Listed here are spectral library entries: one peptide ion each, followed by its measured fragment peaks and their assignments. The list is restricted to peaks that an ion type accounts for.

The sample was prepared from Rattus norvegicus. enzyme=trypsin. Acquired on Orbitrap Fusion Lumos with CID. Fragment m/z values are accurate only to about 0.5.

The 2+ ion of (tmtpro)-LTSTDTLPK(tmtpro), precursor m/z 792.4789
<peaks>
390.32 <5> "a1"
418.29 <18> "b1"
451.35 <12> "y1"
519.37 <6> "b2"
548.35 <100> "y2"
549.30 <12> "y2 iso1"
606.41 <8> "b3"
661.45 <9> "y3"
679.39 <5> "a4"
707.41 <5> "b4"
762.51 <34> "y4"
763.56 <4> "y4 iso1"
783.57 <18> "parent-H2O^2+"
822.46 <41> "b5"
823.33 <6> "b5 iso1"
877.50 <6> "y5"
905.52 <4> "b6-H2O"
923.52 <15> "b6"
924.52 <4> "b6 iso1"
978.57 <6> "y6"
1008.59 <6> "a7"
1018.57 <17> "b7-H2O"
1019.66 <3> "b7-H2O iso1"
1036.58 <59> "b7"
1037.64 <9> "b7 iso1"
1065.62 <7> "y7"
1133.70 <3> "b8"
1166.65 <15> "y8"
1167.60 <4> "y8 iso1"
</peaks>
Match confidence: 0.99